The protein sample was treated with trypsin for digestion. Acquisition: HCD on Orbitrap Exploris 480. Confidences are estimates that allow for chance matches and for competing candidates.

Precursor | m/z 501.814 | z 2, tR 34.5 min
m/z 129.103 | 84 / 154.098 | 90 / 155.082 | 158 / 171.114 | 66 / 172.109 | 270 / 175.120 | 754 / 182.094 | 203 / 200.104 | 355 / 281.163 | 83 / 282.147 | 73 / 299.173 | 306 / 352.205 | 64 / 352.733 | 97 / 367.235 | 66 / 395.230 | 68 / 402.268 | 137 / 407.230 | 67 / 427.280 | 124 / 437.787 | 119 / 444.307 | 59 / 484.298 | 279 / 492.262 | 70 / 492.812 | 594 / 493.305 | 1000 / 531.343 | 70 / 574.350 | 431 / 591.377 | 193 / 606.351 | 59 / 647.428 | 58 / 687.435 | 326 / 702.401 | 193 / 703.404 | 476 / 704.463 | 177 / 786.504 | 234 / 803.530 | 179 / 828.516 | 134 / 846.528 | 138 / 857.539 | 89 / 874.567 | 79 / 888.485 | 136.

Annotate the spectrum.
175.120 -> y(1); 444.307 -> y(3); 591.377 -> y(4); 704.463 -> y(5); 352.733 -> y(5)(2+); 803.530 -> y(6); 402.268 -> y(6)(2+); 874.567 -> y(7); 437.787 -> y(7)(2+); 200.104 -> b(2); 299.173 -> b(3); 828.516 -> b(7); 427.280 -> y(3)-17; 574.350 -> y(4)-17; 687.435 -> y(5)-17; 786.504 -> y(6)-17; 857.539 -> y(7)-17; 182.094 -> b(2)-18; 281.163 -> b(3)-18; 282.147 -> b(3)-17; 395.230 -> b(4)-17; 172.109 -> a(2); 492.812 -> precursor-18(2+); 493.305 -> precursor-17(2+); 171.114 -> internal AV

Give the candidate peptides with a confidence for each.
QAVIFLRR
Confidence in the match: 99%

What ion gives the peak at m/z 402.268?
m/z: 402.268 | Ion: y(6)(2+) | Description: the last 6 residues (VIFLRR), charge 2+

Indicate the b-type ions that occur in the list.
b2, b3 and b7.

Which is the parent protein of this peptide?
60S ribosomal protein L4 (LOC113508986, A0A7E5X5U8), residues 169 to 176.